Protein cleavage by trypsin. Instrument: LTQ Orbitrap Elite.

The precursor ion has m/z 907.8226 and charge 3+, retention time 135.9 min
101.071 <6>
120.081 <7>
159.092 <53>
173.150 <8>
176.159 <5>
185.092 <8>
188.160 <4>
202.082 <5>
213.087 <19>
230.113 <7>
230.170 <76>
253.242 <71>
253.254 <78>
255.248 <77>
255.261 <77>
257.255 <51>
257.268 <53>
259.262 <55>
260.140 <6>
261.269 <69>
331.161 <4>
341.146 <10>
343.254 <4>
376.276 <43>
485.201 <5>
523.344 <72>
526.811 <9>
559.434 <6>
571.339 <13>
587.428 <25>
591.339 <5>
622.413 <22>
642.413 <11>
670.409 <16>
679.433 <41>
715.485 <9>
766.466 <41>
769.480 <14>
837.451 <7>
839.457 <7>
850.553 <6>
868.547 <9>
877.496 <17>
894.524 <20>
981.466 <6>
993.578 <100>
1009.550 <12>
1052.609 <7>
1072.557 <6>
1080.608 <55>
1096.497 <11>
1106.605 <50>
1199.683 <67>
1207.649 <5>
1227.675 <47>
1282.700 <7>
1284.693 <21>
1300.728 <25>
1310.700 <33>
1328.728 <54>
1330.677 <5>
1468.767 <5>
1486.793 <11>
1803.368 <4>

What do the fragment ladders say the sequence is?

Precursor m/z 907.8226, charge 3+, neutral mass 2720.446 Da.

Here is the y series, read from the C-terminus and starting from water plus a proton (19.018):
y1 376.276: +357.258 = K(+229.16)
y2 523.344: +147.068 = F
y3 622.413: +99.069 = V
y4 679.433: +57.020 = G
y5 766.466: +87.033 = S
y6 894.524: +128.058 = Q
y7 1009.550: +115.026 = D
y8 1106.605: +97.055 = P
y9 1207.649: +101.044 = T
Last y ion to MH+: 1513.80 = an unread stretch

b ions: N-terminus first, starting mass one proton (1.007):
b1 587.428: +586.421 = K(+229.16) with the terminal +229.16
b2 715.485: +128.057 = Q
b4 993.578: +278.093 = possibly D + Y, or F + M, or M + M(+15.99) (order not shown)
b5 1080.608: +87.030 = S
b6 1227.675: +147.067 = F
b7 1328.728: +101.053 = T

Across the two ladders, b 1328.728 to the complement of y 1207.649: 186.08 = W

These steps get as far as (tmt)-K(tmt)Q[gap 278.093]SFTWTPDQSGVFK(tmt), leaving the gaps open.

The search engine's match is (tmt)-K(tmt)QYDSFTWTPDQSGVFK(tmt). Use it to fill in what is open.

278.093 = YD (calculated 278.090)
Peptide mass: 2720.442 Da (calculated).

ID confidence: 0.99
Labelled peaks: 101.07 [Q immonium] | 120.08 [F immonium] | 159.09 [W immonium] | 185.09 [PD-CO internal] | 213.09 [PD internal] | 230.17 [whole tag] | 341.15 [PDQ internal] | 376.28 [y_1] | 485.20 [PDQSG internal] | 523.34 [y_2] | 559.43 [a_1] | 587.43 [b_1] | 622.41 [y_3] | 679.43 [y_4] | 715.49 [b_2] | 766.47 [y_5] | 850.55 [a_3] | 877.50 [y_6-NH3] | 894.52 [y_6] | 993.58 [b_4] | 1009.55 [y_7] | 1052.61 [a_5] | 1080.61 [b_5] | 1106.61 [y_8] | 1199.68 [a_6] | 1207.65 [y_9] | 1227.68 [b_6] | 1300.73 [a_7] | 1328.73 [b_7]